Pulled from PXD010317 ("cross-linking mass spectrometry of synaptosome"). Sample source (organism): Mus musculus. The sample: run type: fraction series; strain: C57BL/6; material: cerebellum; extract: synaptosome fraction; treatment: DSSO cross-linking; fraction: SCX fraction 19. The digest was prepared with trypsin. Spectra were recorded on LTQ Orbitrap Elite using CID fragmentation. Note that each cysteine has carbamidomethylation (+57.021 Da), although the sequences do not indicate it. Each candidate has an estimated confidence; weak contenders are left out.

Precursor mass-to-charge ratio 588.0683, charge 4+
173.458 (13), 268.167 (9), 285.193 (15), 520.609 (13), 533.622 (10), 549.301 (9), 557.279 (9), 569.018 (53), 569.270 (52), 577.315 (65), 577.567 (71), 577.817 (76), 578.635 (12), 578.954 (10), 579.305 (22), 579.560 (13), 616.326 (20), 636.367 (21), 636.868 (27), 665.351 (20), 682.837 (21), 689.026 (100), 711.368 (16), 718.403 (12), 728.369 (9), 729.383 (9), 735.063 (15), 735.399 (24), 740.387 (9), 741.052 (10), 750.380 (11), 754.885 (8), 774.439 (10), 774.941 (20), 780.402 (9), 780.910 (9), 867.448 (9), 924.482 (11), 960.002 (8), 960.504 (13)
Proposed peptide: no reliable match